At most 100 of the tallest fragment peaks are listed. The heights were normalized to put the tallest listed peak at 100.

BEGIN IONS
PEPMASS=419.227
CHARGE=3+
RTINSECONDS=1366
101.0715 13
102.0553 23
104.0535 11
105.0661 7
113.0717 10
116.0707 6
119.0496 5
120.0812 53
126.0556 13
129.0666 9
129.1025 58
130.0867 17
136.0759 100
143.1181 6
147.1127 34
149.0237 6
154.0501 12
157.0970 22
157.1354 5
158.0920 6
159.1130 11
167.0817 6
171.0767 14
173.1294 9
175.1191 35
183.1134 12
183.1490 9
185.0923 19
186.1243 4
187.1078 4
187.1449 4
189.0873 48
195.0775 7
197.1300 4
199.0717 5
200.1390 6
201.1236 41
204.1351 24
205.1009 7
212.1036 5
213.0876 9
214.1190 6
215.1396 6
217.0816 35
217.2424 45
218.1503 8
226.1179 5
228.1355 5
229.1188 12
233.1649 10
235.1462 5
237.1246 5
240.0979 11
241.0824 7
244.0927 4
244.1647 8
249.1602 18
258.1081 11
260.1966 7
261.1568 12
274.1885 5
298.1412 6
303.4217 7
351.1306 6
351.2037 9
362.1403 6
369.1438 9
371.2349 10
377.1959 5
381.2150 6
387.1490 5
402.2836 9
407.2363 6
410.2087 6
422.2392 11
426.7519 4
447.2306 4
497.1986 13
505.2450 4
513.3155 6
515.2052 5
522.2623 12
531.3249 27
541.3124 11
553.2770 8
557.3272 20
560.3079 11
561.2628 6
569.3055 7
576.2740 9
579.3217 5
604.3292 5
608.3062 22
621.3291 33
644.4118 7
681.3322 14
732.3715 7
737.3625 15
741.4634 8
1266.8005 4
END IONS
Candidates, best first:
  QEEQPLEVRK | 0.99
Modified residues: none
Chemical formula: C53H90N16O19
Monoisotopic mass: 1254.6568 Da
Bonds covered: 7 of 9
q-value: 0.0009
Precursor neutral mass: 1254.659 Da
Peptide ends: one end was not made by the enzyme
Ion assignments:
mz,ion
101.0715,a1
102.0553,imm. E
129.1025,y1-H2O
130.0867,y1-NH3
147.1127,y1
240.0979,b2-H2O
241.0824,b2-NH3
258.1081,b2
369.1438,b3-H2O
371.2349,y6 2+
387.1490,b3
402.2836,y3
426.7519,y7-NH3 2+
497.1986,b4-H2O
513.3155,y4-H2O
515.2052,b4
531.3249,y4
644.4118,y5
741.4634,y6

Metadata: Proteins were proteolysed with trypsin. The fragmentation method was HCD.